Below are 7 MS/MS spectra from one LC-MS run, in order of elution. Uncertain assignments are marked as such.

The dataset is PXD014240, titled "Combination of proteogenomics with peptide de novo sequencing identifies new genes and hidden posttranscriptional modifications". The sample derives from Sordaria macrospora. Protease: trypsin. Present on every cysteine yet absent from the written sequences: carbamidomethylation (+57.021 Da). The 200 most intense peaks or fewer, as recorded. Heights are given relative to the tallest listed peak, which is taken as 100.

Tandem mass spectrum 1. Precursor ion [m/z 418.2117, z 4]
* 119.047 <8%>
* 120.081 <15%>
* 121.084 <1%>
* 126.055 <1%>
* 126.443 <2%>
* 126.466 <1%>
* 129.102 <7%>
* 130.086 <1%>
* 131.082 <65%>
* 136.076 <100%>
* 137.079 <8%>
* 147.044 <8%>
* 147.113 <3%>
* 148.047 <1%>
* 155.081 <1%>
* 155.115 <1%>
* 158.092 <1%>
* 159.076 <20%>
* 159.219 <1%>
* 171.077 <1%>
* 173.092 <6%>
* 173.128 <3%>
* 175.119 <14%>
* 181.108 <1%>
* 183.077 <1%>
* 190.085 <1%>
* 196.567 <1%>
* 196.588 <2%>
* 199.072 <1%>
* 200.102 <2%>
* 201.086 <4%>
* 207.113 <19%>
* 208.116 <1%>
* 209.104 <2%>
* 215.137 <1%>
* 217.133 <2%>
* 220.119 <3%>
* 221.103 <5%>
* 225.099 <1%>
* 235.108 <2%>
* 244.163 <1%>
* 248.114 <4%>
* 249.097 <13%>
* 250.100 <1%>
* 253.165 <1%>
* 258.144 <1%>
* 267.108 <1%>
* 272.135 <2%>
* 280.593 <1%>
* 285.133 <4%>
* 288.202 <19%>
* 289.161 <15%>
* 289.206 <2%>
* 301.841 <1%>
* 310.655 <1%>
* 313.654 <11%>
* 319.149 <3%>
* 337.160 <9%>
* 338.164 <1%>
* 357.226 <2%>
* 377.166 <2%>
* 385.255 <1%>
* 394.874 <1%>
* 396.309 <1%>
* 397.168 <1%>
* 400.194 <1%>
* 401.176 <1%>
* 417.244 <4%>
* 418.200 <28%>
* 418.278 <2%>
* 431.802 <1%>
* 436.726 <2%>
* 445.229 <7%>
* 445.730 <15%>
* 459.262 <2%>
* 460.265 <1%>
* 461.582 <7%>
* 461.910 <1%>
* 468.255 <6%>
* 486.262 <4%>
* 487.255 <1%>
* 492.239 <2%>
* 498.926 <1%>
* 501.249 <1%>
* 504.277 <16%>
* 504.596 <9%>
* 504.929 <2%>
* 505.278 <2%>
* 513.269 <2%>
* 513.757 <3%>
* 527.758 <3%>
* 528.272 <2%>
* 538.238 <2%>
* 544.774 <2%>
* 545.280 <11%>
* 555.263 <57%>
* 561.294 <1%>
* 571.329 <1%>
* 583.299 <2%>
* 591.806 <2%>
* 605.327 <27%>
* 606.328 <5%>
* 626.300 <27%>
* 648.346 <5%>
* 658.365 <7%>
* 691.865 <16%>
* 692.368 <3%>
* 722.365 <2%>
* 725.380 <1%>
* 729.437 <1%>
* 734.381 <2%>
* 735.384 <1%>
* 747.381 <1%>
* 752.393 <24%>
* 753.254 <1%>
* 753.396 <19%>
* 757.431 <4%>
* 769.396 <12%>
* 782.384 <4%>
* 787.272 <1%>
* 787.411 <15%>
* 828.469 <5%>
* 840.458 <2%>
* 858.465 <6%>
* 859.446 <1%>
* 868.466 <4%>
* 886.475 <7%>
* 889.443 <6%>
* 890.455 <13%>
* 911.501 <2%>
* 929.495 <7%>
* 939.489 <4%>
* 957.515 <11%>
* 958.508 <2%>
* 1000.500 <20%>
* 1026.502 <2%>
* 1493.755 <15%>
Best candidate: unassigned

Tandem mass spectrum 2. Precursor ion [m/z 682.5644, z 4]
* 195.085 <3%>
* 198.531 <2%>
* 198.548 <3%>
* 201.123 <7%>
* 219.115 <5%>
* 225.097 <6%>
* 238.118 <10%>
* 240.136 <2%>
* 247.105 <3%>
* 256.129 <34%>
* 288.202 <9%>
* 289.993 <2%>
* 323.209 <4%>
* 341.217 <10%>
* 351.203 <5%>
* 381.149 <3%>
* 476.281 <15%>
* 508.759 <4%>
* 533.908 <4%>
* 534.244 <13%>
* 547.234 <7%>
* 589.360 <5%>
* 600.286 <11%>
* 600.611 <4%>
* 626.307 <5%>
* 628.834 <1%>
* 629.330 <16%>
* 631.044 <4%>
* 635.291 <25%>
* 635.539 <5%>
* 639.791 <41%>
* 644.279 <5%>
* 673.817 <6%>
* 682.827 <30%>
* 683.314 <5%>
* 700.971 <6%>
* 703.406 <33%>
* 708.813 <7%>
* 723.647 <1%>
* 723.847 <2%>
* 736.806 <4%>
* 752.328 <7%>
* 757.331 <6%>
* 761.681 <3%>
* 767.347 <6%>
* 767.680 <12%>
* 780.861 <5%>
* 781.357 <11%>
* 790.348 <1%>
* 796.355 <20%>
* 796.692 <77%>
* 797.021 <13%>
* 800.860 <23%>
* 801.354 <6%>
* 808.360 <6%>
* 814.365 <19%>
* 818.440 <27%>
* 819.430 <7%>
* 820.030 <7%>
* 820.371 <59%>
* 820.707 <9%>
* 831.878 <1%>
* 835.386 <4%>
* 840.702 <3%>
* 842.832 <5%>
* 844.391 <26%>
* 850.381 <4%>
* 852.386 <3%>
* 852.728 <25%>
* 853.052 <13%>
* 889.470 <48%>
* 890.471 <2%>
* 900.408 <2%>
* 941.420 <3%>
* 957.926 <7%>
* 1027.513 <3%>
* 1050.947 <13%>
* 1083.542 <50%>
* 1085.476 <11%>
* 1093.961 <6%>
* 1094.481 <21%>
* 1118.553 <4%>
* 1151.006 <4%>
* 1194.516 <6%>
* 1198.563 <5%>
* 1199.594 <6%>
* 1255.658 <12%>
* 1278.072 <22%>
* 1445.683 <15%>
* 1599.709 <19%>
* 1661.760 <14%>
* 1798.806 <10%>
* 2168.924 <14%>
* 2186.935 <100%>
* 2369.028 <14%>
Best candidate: unidentified

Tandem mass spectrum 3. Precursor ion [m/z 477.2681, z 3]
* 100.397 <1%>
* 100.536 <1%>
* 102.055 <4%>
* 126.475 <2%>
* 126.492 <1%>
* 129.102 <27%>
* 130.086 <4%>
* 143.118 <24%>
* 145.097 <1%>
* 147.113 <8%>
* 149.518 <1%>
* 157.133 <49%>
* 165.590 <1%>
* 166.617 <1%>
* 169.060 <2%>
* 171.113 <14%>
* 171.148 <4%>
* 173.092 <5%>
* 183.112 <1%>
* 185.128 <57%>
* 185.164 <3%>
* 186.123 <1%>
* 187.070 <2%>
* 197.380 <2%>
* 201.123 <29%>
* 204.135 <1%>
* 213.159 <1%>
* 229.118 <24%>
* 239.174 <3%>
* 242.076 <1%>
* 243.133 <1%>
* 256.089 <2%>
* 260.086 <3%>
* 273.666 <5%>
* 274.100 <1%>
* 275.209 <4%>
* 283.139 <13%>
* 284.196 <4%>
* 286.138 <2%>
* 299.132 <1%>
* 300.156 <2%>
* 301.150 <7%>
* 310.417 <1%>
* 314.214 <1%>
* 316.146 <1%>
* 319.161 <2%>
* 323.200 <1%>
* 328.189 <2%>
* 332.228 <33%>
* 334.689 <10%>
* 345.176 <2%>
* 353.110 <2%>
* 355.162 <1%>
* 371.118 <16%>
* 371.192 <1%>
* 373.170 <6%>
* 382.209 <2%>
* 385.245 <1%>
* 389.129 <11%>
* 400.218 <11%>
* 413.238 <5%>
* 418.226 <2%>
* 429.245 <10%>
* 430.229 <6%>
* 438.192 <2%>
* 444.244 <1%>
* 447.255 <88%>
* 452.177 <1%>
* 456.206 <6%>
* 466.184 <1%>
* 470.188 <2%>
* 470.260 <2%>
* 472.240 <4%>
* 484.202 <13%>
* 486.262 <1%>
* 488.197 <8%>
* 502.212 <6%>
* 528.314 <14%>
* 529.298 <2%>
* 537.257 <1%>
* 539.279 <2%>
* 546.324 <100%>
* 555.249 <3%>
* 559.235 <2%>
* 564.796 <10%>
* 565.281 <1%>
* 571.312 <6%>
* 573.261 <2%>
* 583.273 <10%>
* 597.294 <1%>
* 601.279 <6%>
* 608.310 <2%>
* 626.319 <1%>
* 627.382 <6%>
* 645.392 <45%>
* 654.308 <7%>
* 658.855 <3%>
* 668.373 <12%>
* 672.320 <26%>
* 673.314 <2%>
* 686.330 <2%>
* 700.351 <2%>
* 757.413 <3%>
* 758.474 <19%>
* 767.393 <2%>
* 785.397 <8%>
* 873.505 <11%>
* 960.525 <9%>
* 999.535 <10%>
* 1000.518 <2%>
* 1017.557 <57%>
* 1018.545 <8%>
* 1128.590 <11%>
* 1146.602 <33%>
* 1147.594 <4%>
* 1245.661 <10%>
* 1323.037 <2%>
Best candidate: LDNESILVIATNK 65%; or LDNESILIVATNK 10%
Labelled peaks, taking the likeliest candidate:
  102.055 imm E
  129.102 y1-H2O
  130.086 y1-NH3
  147.113 y1
  173.092 y3-NH3++
  201.123 a2
  229.118 b2
  273.666 y5++
  284.196 internal-VIA
  323.200 y6++
  345.176 y3-NH3
  385.245 internal-VIAT
  400.218 internal-IATN
  528.314 y5-H2O
  529.298 y5-NH3
  546.324 y5
  559.235 b5
  627.382 y6-H2O
  645.392 y6
  654.308 b6-H2O
  658.855 y12++
  672.320 b6
  757.413 a7
  758.474 y7
  767.393 b7-H2O
  785.397 b7

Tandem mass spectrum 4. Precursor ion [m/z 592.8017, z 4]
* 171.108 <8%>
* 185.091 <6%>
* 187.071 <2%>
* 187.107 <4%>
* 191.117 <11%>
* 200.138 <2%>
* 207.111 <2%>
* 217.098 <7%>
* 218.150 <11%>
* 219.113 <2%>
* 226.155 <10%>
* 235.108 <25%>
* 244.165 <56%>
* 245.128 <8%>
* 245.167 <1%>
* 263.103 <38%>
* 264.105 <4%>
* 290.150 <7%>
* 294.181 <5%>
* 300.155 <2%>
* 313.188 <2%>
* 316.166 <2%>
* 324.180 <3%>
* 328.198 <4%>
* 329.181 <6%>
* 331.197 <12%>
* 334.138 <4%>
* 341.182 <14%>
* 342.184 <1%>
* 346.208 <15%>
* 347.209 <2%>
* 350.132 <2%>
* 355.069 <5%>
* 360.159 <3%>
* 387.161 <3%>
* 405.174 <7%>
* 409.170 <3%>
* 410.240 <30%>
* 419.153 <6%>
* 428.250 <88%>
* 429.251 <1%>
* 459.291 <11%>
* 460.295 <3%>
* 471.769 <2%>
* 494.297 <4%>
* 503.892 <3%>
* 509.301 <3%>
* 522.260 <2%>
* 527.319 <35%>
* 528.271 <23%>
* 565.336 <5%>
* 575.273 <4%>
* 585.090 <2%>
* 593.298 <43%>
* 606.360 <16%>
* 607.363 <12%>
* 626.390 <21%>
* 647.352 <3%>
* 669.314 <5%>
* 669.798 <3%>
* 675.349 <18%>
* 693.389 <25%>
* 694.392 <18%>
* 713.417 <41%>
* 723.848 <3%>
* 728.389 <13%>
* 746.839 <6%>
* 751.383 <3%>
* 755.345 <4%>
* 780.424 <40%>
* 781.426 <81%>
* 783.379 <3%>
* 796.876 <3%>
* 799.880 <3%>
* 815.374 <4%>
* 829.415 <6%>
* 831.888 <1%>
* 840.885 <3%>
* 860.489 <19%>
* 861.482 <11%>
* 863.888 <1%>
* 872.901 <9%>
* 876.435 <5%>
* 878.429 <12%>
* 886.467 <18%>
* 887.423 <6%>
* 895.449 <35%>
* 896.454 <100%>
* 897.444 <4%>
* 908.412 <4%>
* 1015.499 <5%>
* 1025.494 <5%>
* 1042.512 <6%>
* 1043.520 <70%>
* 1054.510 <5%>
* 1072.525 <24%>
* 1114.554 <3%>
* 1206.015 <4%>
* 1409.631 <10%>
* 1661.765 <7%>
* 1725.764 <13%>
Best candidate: no confident match
Seems to contain ions of: IREEFPDRM[+15.9949]M[+15.9949]ATFSVVPSPK (4+), giving y2 244.165, y3 331.197, y4 428.250, y5 527.319, y6 626.390, b5 675.349, y7 713.417, y8 860.489, b7 887.423, b8 1043.520

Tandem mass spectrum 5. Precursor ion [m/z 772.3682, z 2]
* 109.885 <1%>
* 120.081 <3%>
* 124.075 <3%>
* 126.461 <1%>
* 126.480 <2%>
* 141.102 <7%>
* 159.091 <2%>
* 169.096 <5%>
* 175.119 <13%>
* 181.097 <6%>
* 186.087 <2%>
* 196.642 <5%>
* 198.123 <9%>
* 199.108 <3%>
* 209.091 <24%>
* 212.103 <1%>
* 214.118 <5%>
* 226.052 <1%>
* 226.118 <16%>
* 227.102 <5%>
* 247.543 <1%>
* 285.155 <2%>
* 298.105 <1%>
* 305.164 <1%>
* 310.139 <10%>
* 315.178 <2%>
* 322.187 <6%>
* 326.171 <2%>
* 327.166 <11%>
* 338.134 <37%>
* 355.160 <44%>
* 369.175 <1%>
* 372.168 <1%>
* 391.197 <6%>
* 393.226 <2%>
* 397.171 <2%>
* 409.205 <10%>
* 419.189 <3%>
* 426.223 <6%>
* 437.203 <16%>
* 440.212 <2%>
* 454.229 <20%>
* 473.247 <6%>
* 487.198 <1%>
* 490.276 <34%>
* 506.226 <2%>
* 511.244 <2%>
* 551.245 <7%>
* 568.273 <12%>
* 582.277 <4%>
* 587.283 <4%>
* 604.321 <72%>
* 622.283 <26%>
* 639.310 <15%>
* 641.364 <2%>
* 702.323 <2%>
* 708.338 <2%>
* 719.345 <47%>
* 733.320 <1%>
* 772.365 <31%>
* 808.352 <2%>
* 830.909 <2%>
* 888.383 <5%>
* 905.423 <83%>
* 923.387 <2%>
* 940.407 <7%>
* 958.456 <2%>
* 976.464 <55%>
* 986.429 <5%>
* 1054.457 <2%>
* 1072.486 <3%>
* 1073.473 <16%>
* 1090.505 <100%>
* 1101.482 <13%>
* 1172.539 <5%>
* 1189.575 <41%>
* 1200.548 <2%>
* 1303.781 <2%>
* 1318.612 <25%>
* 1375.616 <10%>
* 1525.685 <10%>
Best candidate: none found

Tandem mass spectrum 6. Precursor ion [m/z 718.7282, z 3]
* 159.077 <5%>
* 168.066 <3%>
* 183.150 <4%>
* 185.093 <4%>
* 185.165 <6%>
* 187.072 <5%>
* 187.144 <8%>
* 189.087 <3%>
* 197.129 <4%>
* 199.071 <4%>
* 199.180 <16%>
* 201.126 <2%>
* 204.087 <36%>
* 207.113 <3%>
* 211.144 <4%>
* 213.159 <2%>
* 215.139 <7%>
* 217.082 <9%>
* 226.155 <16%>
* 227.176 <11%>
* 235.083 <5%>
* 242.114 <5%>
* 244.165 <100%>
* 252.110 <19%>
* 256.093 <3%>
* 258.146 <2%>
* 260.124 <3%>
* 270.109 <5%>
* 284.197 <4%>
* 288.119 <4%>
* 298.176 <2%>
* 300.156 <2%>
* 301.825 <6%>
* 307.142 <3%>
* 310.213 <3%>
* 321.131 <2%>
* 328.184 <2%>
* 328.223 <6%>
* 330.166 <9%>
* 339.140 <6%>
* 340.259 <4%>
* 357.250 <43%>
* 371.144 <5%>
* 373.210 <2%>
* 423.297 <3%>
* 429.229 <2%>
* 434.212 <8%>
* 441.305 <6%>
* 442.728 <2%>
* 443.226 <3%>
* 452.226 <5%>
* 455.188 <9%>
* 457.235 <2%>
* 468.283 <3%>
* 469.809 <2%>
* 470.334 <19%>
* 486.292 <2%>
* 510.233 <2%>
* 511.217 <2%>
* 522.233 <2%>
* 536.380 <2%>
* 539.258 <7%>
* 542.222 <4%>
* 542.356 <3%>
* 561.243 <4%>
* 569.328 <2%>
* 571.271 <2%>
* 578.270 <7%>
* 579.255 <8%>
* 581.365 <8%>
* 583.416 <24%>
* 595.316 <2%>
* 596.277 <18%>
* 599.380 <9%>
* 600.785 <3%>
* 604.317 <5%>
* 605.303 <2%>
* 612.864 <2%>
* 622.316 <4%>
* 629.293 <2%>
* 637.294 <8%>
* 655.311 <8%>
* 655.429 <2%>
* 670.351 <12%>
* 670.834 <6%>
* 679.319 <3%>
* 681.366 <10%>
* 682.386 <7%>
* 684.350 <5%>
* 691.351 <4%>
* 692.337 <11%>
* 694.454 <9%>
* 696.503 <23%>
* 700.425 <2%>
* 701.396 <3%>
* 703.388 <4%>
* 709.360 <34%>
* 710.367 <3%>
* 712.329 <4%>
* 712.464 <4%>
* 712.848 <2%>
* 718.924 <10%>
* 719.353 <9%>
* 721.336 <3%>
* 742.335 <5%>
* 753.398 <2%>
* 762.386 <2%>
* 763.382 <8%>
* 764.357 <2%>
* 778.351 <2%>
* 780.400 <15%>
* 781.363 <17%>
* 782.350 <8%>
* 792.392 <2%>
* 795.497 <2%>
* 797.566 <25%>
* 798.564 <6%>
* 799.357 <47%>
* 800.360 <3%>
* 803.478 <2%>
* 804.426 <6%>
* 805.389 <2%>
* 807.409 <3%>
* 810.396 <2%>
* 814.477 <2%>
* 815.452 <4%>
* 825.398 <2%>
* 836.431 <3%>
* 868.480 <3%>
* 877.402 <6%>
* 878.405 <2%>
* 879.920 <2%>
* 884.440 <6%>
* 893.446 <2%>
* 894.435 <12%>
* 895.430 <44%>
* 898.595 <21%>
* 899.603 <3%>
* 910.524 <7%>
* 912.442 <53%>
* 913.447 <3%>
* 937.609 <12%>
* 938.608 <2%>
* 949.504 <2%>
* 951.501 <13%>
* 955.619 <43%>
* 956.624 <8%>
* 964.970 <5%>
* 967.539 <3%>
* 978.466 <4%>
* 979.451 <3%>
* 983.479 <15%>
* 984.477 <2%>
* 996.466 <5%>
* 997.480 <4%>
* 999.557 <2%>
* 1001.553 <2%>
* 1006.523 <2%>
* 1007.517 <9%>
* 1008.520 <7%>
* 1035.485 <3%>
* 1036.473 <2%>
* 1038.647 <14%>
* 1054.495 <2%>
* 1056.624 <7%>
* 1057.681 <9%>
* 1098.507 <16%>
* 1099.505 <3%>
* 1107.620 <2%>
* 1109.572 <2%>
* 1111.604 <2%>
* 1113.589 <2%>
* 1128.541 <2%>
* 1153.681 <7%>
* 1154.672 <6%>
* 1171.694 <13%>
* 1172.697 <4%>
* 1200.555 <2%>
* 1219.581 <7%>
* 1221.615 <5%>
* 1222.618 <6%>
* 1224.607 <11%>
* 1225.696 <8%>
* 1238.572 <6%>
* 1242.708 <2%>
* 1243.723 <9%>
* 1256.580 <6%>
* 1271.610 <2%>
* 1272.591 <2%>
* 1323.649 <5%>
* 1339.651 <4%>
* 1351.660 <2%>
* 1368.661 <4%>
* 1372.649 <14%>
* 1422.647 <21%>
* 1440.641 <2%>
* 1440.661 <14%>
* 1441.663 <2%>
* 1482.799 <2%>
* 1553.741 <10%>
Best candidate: no reliable match

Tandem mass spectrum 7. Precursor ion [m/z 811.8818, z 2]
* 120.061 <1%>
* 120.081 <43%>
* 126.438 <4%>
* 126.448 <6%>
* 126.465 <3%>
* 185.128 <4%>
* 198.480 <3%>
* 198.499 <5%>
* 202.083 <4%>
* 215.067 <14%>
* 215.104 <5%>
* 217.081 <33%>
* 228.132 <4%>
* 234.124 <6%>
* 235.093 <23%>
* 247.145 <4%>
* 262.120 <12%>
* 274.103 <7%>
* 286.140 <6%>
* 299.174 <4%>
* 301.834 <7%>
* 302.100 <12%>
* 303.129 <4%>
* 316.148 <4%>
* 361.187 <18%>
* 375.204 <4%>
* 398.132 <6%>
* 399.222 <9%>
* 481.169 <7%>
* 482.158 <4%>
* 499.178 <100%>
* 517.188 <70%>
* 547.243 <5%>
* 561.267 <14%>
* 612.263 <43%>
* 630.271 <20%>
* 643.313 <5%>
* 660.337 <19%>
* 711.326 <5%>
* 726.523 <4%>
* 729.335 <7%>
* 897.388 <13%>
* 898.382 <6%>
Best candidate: unidentified